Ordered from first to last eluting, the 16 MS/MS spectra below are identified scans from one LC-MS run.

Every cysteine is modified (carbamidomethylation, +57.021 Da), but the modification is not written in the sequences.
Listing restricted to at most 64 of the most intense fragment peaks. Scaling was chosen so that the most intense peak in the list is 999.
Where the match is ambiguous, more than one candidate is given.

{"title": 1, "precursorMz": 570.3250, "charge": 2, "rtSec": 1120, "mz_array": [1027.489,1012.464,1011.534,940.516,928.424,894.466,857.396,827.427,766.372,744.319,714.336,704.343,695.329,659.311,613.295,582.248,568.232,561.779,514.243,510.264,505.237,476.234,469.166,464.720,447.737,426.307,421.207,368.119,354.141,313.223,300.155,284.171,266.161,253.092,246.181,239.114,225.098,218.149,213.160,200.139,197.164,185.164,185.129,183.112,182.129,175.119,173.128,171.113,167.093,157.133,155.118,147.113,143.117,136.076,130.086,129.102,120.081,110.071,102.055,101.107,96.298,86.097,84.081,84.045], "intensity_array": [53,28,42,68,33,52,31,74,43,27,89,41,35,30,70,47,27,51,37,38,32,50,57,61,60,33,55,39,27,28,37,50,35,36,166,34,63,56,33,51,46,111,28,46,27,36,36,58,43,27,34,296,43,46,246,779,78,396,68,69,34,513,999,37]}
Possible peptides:
1. KALLTHDDVK | 0.99
Molecular formula: C50H86N14O16; Bonds covered: 7 of 9; Species: Escherichia coli; Residues whose order the peaks leave open: K1-A2
Ions assigned:
147.113: y1
246.181: y2
476.234: y4
613.295: y5
714.336: y6
827.427: y7
940.516: y8
200.139: b2
313.223: b3
426.307: b4
894.466: b8
447.737: b8++
129.102: y1-H2O
130.086: y1-NH3
182.129: b2-H2O
183.112: b2-NH3
101.107: a1
354.141: internal-THD
368.119: internal-HDD
469.166: internal-THDD
84.081: immonium K-NH3
86.097: immonium L/I
110.071: immonium H

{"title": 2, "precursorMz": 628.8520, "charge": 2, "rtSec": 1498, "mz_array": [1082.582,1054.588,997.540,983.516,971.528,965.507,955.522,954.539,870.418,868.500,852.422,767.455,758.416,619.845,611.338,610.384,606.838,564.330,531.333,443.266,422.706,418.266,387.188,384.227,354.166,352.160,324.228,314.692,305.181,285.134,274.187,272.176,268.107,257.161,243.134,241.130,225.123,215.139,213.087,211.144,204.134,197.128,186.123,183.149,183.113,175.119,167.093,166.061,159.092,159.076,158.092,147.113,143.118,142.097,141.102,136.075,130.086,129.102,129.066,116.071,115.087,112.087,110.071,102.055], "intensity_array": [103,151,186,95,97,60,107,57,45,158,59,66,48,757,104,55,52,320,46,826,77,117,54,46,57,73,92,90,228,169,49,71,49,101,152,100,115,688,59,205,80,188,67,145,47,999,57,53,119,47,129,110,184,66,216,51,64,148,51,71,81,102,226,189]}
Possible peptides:
1. EIETRPGSIVR | 0.99
Molecular formula: C53H93N17O18; Bonds covered: 6 of 10; Species: Escherichia coli; Residues whose order the peaks leave open: T4-R5, P6-I9
Ions assigned:
175.119: y1
274.187: y2
314.692: y6++
443.266: y8++
564.330: y10++
243.134: b2
983.516: b9
1082.582: b10
158.092: y1-NH3
257.161: y2-NH3
767.455: y7-NH3
384.227: y7-NH3++
868.500: y8-NH3
997.540: y9-NH3
225.123: b2-H2O
354.166: b3-H2O
852.422: b8-H2O
965.507: b9-H2O
102.055: a1
215.139: a2
955.522: a9
1054.588: a10
619.845: prec-H2O++
112.087: immonium R-NH3

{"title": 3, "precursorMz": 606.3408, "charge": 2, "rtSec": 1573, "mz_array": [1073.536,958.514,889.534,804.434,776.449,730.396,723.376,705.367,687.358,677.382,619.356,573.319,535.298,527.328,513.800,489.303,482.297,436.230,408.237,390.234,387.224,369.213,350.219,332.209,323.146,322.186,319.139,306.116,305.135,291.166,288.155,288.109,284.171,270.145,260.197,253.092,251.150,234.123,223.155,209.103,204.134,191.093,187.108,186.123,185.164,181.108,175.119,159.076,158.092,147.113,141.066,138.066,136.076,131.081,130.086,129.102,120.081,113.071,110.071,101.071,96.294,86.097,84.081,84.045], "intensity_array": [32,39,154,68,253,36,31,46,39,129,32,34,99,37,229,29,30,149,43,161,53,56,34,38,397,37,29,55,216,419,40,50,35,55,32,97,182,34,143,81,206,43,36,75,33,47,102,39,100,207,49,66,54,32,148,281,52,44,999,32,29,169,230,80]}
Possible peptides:
1. NAHLVSTVVSGK | 0.99
Molecular formula: C52H90N16O17; Bonds covered: 9 of 11; Species: Escherichia coli; Residues whose order the peaks leave open: N1-A2, S6-T7
Ions assigned:
147.113: y1
204.134: y2
291.166: y3
390.234: y4
489.303: y5
677.382: y7
776.449: y8
889.534: y9
513.800: y10++
323.146: b3
436.230: b4
535.298: b5
723.376: b7
129.102: y1-H2O
130.086: y1-NH3
186.123: y2-H2O
187.108: y2-NH3
573.319: y6-NH3
305.135: b3-H2O
306.116: b3-NH3
705.367: b7-H2O
804.434: b8-H2O
158.092: a2
408.237: a4
181.108: internal-AH-CO
209.103: internal-AH
223.155: internal-HL-CO
251.150: internal-HL
270.145: internal-VST-H2O
288.155: internal-VST
322.186: internal-AHL
350.219: internal-HLV
387.224: internal-VSTV
84.081: immonium K-NH3
86.097: immonium L/I
110.071: immonium H

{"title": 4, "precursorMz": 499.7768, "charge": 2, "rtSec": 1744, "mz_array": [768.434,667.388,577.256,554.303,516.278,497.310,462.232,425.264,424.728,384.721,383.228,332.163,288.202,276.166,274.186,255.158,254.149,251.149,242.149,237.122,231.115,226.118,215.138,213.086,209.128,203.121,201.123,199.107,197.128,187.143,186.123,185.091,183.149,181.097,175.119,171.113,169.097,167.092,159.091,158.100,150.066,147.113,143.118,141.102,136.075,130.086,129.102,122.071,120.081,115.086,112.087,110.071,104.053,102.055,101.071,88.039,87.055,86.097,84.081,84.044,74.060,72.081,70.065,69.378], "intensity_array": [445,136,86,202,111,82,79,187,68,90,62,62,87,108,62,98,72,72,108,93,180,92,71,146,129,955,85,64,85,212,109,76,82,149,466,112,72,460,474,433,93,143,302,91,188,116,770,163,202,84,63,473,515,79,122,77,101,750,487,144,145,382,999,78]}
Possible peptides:
1. MVTLEHLR | 0.99
Molecular formula: C43H75N13O12S; Bonds covered: 6 of 7; Species: Escherichia coli; Residues whose order the peaks leave open: M1-V2
Ions assigned:
175.119: y1
288.202: y2
425.264: y3
554.303: y4
667.388: y5
768.434: y6
384.721: y6++
231.115: b2
332.163: b3
203.121: a2
72.081: immonium V
74.060: immonium T
84.044: immonium E-H2O
86.097: immonium L/I
102.055: immonium E
104.053: immonium M
110.071: immonium H
112.087: immonium R-NH3

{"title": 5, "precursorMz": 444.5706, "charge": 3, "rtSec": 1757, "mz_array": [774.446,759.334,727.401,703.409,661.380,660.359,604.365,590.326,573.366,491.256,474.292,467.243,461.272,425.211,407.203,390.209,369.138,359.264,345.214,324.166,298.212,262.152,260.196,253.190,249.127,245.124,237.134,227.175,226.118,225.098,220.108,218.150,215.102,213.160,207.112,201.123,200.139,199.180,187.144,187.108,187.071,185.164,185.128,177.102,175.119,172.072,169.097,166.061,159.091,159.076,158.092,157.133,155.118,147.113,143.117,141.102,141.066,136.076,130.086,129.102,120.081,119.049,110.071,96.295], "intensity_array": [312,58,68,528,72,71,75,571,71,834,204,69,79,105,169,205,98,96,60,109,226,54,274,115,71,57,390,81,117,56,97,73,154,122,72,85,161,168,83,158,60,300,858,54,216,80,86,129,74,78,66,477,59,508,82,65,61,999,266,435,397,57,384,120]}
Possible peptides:
1. VHSTYGNVDVLK | 0.99
Molecular formula: C59H94N16O19; Bonds covered: 8 of 11; Species: Escherichia coli; Residues whose order the peaks leave open: V1-H2, Y5-N7
Ions assigned:
147.113: y1
260.196: y2
359.264: y3
474.292: y4
237.134: b2
324.166: b3
425.211: b4
759.334: b7
129.102: y1-H2O
130.086: y1-NH3
727.401: y7-NH3
407.203: b4-H2O
110.071: immonium H
136.076: immonium Y
Probable co-eluting peptide: IALVTGASR/2 at m/z 444.27, with y1 175.119, b2 185.128, y2 262.152, b3 298.212, y4 390.209, y5 491.256, y6 590.326, y7 703.409, y8 774.446

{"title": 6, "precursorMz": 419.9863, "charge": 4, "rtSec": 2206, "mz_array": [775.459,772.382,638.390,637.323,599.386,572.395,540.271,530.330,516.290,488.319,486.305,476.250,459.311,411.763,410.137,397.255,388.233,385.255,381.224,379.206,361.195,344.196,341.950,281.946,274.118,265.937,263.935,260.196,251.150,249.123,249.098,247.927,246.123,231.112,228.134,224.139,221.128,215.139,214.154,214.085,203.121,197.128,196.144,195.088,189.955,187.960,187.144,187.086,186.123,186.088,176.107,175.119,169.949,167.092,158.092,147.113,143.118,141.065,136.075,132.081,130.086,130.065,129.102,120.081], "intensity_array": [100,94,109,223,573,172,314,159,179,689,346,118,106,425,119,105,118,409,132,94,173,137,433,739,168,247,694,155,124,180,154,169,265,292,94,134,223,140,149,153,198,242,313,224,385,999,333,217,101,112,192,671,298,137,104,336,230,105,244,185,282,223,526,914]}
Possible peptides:
1. FTINVAANAHLQHIK | 0.99
Molecular formula: C76H121N23O20; Bonds covered: 7 of 14; Species: Escherichia coli; Residues whose order the peaks leave open: F1-T2, I3-N4, V5-A6, A7-A9, H10-Q12
Ions assigned:
147.113: y1
260.196: y2
397.255: y3
775.459: y6
388.233: y6++
516.290: y9++
249.123: b2
476.250: b4
129.102: y1-H2O
130.086: y1-NH3
231.112: b2-H2O
344.196: b3-H2O
221.128: a2
120.081: immonium F

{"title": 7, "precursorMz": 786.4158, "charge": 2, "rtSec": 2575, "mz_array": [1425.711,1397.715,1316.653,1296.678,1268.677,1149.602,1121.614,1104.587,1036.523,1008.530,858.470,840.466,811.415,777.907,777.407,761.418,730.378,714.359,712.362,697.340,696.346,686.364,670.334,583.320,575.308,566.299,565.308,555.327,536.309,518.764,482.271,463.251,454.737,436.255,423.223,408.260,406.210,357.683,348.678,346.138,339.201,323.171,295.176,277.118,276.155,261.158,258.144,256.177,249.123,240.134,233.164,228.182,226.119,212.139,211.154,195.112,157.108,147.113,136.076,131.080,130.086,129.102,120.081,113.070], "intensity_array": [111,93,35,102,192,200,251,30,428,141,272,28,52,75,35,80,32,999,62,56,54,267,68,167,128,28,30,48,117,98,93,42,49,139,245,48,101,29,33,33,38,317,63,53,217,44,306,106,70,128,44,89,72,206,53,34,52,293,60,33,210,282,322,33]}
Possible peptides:
1. RVPETMPPQLFEK | 0.99
Molecular formula: C71H114N18O20S; Bonds covered: 10 of 12; Species: Escherichia coli; Residues whose order the peaks leave open: R1-V2, P3-E4
Ions assigned:
147.113: y1
276.155: y2
423.223: y3
536.309: y4
761.418: y6
858.470: y7
1316.653: y11
256.177: b2
482.271: b4
583.320: b5
714.359: b6
357.683: b6++
811.415: b7
406.210: b7++
454.737: b8++
1036.523: b9
518.764: b9++
1149.602: b10
575.308: b10++
1296.678: b11
1425.711: b12
129.102: y1-H2O
130.086: y1-NH3
258.144: y2-H2O
840.466: y7-H2O
1397.715: y12-H2O
565.308: b5-H2O
696.346: b6-H2O
348.678: b6-H2O++
228.182: a2
555.327: a5
686.364: a6
1008.530: a9
1121.614: a10
1268.677: a11
777.407: prec-H2O++
777.907: prec-NH3++
195.112: internal-PP
226.119: internal-PQ
233.164: internal-LF-CO
249.123: internal-FE-CO
261.158: internal-LF
277.118: internal-FE
323.171: internal-PPQ
339.201: internal-PQL
436.255: internal-PPQL
712.362: internal-PPQLFE
120.081: immonium F

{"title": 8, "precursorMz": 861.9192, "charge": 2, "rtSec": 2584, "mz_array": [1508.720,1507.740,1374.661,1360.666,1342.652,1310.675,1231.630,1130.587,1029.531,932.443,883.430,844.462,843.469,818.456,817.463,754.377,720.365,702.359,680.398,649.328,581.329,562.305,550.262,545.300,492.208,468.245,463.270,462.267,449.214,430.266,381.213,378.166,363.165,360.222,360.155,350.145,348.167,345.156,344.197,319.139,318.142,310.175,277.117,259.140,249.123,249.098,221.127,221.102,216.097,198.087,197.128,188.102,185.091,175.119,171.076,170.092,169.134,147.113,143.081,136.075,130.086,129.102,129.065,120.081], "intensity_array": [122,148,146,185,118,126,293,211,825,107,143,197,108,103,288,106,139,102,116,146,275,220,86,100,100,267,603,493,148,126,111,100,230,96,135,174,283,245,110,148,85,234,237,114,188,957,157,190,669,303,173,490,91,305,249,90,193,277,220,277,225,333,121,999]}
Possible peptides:
1. NTFETTPDHVLSAYK | 0.99
Molecular formula: C77H115N19O26; Bonds covered: 12 of 14; Species: Escherichia coli; Residues whose order the peaks leave open: N1-T2, P7-D8
Ions assigned:
147.113: y1
310.175: y2
381.213: y3
468.245: y4
581.329: y5
680.398: y6
817.463: y7
1029.531: y9
1130.587: y10
1231.630: y11
1360.666: y12
1507.740: y13
754.377: y13++
216.097: b2
363.165: b3
492.208: b4
129.102: y1-H2O
130.086: y1-NH3
198.087: b2-H2O
345.156: b3-H2O
188.102: a2
221.127: internal-TF-CO
249.123: internal-TF
277.117: internal-FE
350.145: internal-PDH
360.155: internal-TFE-H2O
378.166: internal-TFE
449.214: internal-PDHV
649.328: internal-PDHVLS
120.081: immonium F
136.075: immonium Y

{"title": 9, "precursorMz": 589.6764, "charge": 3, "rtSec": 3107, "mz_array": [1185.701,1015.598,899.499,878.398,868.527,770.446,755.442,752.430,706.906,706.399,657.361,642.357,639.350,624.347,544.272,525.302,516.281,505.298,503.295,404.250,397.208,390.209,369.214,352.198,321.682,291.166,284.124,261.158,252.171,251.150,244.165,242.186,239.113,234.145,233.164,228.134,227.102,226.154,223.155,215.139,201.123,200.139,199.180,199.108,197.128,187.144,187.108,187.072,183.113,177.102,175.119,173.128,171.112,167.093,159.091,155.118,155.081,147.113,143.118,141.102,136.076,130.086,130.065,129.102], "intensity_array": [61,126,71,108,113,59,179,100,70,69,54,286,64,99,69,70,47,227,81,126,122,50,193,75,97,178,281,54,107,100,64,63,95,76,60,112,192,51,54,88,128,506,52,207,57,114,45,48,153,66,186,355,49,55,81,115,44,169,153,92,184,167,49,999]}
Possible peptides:
1. NLKPEGIFLLHTIGSK | 0.99
Molecular formula: C82H135N21O22; Bonds covered: 13 of 15; Species: Escherichia coli; Residues whose order the peaks leave open: N1-L2, P4-E5
Ions assigned:
147.113: y1
234.145: y2
291.166: y3
404.250: y4
505.298: y5
642.357: y6
321.682: y6++
755.442: y7
868.527: y8
1015.598: y9
1185.701: y11
706.399: y13++
770.446: y14++
228.134: b2
639.350: b6
752.430: b7
899.499: b8
129.102: y1-H2O
130.086: y1-NH3
624.347: y6-H2O
200.139: a2
284.124: internal-PEG
352.198: internal-LHT
397.208: internal-PEGI
657.361: internal-PEGIFL
706.906: y13++ 13C

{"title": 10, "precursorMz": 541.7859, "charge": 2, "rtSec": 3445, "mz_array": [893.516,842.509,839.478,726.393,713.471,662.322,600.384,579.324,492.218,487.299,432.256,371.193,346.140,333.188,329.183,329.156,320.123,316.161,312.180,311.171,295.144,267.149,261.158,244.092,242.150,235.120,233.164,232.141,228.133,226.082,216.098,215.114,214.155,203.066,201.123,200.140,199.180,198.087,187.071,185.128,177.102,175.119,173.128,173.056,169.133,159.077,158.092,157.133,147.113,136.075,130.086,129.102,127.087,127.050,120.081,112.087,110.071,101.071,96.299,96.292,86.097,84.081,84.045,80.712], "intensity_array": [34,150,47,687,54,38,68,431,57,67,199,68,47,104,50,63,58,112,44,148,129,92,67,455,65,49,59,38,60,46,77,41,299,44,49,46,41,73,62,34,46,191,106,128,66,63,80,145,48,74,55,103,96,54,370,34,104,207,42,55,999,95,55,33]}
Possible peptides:
1. GDAIFFVTGR | 0.99
Molecular formula: C50H75N13O14; Bonds covered: 8 of 9; Species: Escherichia coli; Residues whose order the peaks leave open: G1-D2
Ions assigned:
175.119: y1
232.141: y2
333.188: y3
432.256: y4
579.324: y5
726.393: y6
839.478: y7
173.056: b2
244.092: b3
158.092: y1-NH3
215.114: y2-NH3
316.161: y3-NH3
226.082: b3-H2O
216.098: a3
157.133: internal-AI-CO
159.077: internal-TG
173.128: internal-VT-CO
185.128: internal-AI
187.071: internal-DA
201.123: internal-VT
233.164: internal-IF-CO
261.158: internal-IF
267.149: internal-FF-CO
295.144: internal-FF
86.097: immonium L/I
112.087: immonium R-NH3
120.081: immonium F

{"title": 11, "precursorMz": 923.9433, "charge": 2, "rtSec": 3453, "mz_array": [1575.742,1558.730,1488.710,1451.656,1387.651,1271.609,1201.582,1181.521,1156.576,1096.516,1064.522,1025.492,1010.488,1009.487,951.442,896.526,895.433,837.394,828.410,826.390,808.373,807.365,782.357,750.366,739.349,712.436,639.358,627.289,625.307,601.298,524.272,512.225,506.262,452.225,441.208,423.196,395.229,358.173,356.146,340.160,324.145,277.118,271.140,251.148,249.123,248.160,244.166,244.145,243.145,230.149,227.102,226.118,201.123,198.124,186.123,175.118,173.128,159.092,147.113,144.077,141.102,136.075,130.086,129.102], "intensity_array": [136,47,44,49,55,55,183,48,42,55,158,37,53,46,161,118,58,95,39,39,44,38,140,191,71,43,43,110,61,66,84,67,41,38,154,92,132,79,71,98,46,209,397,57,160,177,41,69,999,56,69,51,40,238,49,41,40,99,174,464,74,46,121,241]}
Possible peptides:
1. FELWDETTWHQQVK | 0.90
Molecular formula: C86H119N21O25; Bonds covered: 5 of 13; Species: Escherichia coli; Residues whose order the peaks leave open: F1-E2, L3-W4, E6-W9, H10-V13
Ions assigned:
147.113: y1
639.358: y5
1156.576: y9
1271.609: y10
277.118: b2
129.102: y1-H2O
130.086: y1-NH3
249.123: a2
159.092: immonium W

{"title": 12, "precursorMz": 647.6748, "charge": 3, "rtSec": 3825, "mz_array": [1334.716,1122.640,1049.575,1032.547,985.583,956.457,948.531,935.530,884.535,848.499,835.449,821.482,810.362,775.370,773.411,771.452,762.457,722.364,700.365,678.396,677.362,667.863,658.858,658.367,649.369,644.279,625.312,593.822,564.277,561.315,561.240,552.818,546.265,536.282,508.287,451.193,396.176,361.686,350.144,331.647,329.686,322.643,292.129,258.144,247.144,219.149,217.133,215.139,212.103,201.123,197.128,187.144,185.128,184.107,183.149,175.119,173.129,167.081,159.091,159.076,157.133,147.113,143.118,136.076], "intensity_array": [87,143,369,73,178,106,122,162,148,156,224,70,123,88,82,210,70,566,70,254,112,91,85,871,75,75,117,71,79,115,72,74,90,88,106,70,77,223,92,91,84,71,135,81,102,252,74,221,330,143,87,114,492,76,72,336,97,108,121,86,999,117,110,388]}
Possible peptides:
1. AIFPNPDHTLLPGM[+15.9949]FVR | 0.99
Molecular formula: C90H137N23O23S; Bonds covered: 8 of 16; Species: Escherichia coli; Residues whose order the peaks leave open: A1-I2, F3-D7, G13-V16
Ions assigned:
175.119: y1
625.312: y5
722.364: y6
361.686: y6++
835.449: y7
948.531: y8
1049.575: y9
593.822: y10++
185.128: b2
658.858: b12++
561.315: y5-CH4SO
658.367: y6-CH4SO
329.686: y6-CH4SO++
771.452: y7-CH4SO
884.535: y8-CH4SO
985.583: y9-CH4SO
1032.547: y9-NH3
1122.640: y10-CH4SO
1334.716: y12-CH4SO
157.133: a2
350.144: internal-PDH
451.193: internal-PDHT
561.240: internal-PNPDH
564.277: internal-PDHTL
677.362: internal-PDHTLL
Probable co-eluting peptide: VFNSGLGISVFR/2 at m/z 648.36, with b2 247.144, y4 508.287, y6 678.396, y8 848.499, y9 935.530

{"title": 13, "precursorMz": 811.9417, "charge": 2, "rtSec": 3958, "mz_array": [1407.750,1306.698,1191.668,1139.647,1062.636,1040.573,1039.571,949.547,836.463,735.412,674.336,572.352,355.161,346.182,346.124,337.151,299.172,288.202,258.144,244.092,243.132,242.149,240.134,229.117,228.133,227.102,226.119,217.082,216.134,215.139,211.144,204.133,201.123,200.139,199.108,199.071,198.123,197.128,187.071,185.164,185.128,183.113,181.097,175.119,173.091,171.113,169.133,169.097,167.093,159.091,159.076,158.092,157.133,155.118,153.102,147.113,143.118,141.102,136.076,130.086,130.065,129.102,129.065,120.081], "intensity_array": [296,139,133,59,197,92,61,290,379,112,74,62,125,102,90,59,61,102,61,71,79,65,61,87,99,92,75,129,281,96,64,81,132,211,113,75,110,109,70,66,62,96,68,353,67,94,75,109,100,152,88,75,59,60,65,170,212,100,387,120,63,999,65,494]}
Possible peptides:
1. SKTDELITYLIGNR | 0.99
Molecular formula: C71H119N19O24; Bonds covered: 10 of 13; Species: Escherichia coli; Residues whose order the peaks leave open: S1-K2, G12-N13
Ions assigned:
175.119: y1
346.182: y3
572.352: y5
735.412: y6
836.463: y7
949.547: y8
1062.636: y9
1191.668: y10
1306.698: y11
1407.750: y12
216.134: b2
674.336: b6
158.092: y1-NH3
198.123: b2-H2O
199.108: b2-NH3
299.172: b3-H2O
346.124: internal-TDE
136.076: immonium Y

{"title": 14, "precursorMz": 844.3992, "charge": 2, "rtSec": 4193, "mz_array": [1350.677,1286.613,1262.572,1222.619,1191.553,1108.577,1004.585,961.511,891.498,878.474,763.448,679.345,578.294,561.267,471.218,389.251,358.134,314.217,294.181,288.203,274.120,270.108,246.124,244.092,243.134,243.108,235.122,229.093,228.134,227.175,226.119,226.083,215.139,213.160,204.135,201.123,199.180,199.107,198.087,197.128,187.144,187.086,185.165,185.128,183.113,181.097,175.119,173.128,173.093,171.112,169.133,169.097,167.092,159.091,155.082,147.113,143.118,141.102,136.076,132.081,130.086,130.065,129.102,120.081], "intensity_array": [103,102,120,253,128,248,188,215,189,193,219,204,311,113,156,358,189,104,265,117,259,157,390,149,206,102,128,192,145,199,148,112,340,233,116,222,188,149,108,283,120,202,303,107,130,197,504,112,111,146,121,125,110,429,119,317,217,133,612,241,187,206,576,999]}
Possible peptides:
1. SWQNFM[+15.9949]DNFITIR | 0.99
Molecular formula: C76H110N20O22S; Bonds covered: 7 of 12; Species: Escherichia coli; Residues whose order the peaks leave open: S1-W2, N4-M6, N8-I10
Ions assigned:
175.119: y1
288.203: y2
389.251: y3
763.448: y6
878.474: y7
1286.613: y10
274.120: b2
961.511: y8-CH4SO
1108.577: y9-CH4SO
1222.619: y10-CH4SO
1350.677: y11-CH4SO
246.124: a2
120.081: immonium F
159.091: immonium W

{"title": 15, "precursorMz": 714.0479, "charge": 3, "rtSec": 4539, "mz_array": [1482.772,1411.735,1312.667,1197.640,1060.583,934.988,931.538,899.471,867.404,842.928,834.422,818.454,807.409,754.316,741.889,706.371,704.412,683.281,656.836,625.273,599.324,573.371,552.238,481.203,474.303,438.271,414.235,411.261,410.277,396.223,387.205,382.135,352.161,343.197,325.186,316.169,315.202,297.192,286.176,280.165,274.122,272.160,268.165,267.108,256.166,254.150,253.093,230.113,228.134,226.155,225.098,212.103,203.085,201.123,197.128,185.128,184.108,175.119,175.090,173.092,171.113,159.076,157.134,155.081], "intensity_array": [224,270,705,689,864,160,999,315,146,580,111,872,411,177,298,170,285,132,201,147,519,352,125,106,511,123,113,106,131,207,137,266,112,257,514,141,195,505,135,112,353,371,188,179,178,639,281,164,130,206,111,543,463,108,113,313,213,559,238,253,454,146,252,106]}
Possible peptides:
1. LGTALAMAVDHEINMVSLVR | 0.99
Molecular formula: C92H158N26O28S2; Bonds covered: 16 of 19; Species: Escherichia coli; Residues whose order the peaks leave open: L1-G2, S17-V19
Ions assigned:
175.119: y1
474.303: y4
573.371: y5
704.412: y6
818.454: y7
931.538: y8
1060.583: y9
1197.640: y10
599.324: y10++
1312.667: y11
656.836: y11++
1411.735: y12
706.371: y12++
1482.772: y13
741.889: y13++
807.409: y14++
842.928: y15++
899.471: y16++
934.988: y17++
171.113: b2
272.160: b3
343.197: b4
834.422: y15-NH3++
254.150: b3-H2O
325.186: b4-H2O
438.271: b5-H2O
315.202: a4
155.081: internal-TA-H2O
157.134: internal-AL-CO
159.076: internal-GT
173.092: internal-TA
175.090: internal-AM-CO
185.128: internal-AL
201.123: internal-SL
203.085: internal-AM
212.103: internal-GTA-H2O
225.098: internal-DH-CO
228.134: internal-IN
230.113: internal-GTA
253.093: internal-DH
256.166: internal-ALA
267.108: internal-HE
268.165: internal-TAL-H2O
274.122: internal-AMA
286.176: internal-TAL
316.169: internal-LAM
352.161: internal-VDH
382.135: internal-DHE
387.205: internal-ALAM
481.203: internal-VDHE

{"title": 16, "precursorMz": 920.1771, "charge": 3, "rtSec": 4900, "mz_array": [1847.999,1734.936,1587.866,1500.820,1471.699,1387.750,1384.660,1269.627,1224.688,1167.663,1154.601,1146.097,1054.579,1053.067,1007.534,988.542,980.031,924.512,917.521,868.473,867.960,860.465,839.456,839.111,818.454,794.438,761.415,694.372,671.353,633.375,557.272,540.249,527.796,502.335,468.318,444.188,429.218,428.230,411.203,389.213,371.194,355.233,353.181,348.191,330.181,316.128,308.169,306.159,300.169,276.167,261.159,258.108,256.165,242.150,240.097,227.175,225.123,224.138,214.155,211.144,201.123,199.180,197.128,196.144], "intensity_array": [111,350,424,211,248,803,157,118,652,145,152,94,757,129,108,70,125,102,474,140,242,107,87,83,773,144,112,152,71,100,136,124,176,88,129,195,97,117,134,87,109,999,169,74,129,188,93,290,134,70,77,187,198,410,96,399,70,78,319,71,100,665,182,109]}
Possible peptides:
1. LIQLWEQLFSIYGIHVGQMLLTR | 0.99
Molecular formula: C130H204N32O32S; Bonds covered: 17 of 22; Species: Escherichia coli; Residues whose order the peaks leave open: S10-I11, G17-Q18, T22-R23
Ions assigned:
276.167: y2
502.335: y4
633.375: y5
818.454: y7
917.521: y8
1054.579: y9
527.796: y9++
1167.663: y10
1224.688: y11
1387.750: y12
694.372: y12++
1587.866: y14
794.438: y14++
1734.936: y15
924.512: y16++
988.542: y17++
1053.067: y18++
1146.097: y19++
227.175: b2
355.233: b3
468.318: b4
980.031: y17-NH3++
199.180: a2
201.123: internal-SI
214.155: internal-IQ-CO
240.097: internal-EQ-H2O
242.150: internal-IQ
258.108: internal-EQ
261.159: internal-LF
300.169: internal-LW
308.169: internal-GIH
316.128: internal-WE
330.181: internal-LFS-H2O
348.191: internal-LFS
353.181: internal-EQL-H2O
371.194: internal-EQL
428.230: internal-QLW
444.188: internal-WEQ
557.272: internal-QLWE

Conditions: The sample derives from Escherichia coli. Proteolysis was carried out with trypsin. Mass spectrometer: Q Exactive. Fragmentation method: HCD.